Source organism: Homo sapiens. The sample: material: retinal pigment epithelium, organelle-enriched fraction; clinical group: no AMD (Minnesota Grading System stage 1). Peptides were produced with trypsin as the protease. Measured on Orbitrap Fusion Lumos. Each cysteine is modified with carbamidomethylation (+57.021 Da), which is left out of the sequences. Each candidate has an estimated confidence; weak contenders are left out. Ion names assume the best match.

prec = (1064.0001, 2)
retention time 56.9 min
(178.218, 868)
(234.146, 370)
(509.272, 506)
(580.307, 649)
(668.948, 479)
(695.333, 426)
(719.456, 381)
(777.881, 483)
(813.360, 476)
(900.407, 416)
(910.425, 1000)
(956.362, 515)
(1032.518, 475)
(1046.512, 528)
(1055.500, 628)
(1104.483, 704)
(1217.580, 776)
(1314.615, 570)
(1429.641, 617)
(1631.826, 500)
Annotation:
910.425: y8
1217.580: b12
1104.483: b11
580.307: y5
1055.500: p-17(2+)
1429.641: y13
1314.615: y12
509.272: y4
813.360: b8
695.333: y6
900.407: b9
234.146: y2
Likeliest peptide: LSSVSSHDSGFISQDAFQSK
Chance of being right: 0.90
Close rivals: none found
Molecular formula: C91H139N25O34
Monoisotopic mass: 2125.9916 Da
Cleavages seen: 9 of 19
Protein match: Protein MTSS 1 (MTSS1, O43312)
Protein positions: 314-333
Protein's organism: Homo sapiens
Order not shown by the fragments: L1-H7, G10-F11, S13-Q14, F17-Q18, S19-K20